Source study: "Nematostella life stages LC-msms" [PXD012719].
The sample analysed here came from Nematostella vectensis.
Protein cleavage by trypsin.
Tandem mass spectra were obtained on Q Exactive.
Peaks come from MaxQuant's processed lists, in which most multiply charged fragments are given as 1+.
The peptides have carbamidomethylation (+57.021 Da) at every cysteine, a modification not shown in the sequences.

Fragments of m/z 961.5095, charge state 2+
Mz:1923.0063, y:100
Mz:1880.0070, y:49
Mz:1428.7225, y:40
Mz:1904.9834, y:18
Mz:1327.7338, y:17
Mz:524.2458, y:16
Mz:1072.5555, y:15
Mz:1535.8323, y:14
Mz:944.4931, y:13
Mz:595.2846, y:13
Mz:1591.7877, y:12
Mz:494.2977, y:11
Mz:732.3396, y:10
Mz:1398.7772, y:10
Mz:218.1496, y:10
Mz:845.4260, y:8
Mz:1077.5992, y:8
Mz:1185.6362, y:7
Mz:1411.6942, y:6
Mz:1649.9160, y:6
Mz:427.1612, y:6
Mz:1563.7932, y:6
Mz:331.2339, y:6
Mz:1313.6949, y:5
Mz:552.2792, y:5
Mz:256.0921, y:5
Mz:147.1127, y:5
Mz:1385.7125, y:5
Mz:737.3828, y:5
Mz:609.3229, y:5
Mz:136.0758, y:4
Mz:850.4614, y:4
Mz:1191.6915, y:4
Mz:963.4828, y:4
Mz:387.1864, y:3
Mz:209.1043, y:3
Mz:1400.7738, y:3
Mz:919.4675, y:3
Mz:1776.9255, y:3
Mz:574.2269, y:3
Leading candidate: RNIELNLADNFQYLAK
Estimated probability: 90%
Mods: none
Precursor error: -0.7 ppm
Matched intensity: 21%
From protein: G-protein coupled receptors family 1 profile domain-containing protein (NEMVEDRAFT_v1g204904, A7S0I2)
Residues: 83-98
Species: Nematostella vectensis
Measured neutral mass: 1921.004 Da
Order not fixed by the main ion series: R1-Q12
Matched peaks: 136.0758 -> Imm-Y, 147.1127 -> y1, 218.1496 -> y2, 331.2339 -> y3, 494.2977 -> y4, 1411.6942 -> b12-NH3, 1428.7225 -> b12, 1563.7932 -> a13, 1591.7877 -> b13